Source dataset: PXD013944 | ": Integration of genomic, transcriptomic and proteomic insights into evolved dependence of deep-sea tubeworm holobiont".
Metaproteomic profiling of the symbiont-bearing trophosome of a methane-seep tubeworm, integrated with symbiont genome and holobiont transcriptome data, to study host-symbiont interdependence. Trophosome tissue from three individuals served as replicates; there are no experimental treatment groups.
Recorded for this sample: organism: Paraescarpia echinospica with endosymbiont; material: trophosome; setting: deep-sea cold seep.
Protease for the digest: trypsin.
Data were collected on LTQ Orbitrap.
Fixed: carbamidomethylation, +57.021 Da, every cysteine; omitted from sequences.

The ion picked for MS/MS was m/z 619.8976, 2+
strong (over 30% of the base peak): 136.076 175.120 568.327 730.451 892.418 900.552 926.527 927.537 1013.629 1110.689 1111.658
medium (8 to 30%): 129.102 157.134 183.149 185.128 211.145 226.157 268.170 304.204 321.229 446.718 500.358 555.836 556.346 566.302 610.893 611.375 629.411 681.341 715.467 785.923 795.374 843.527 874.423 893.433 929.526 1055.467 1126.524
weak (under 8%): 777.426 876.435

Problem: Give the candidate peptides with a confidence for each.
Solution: KPLGITELVLR [0.99]

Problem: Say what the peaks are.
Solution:
175.120: y1+
500.358: y4+
730.451: y6+
843.527: y7+
900.552: y8+
1013.629: y9+
1110.689: y10+
226.157: b2+
321.229: b3-H2O+
610.893: precursor-H2O++
611.375: precursor-NH3++
183.149: internal PL-CO
211.145: internal PL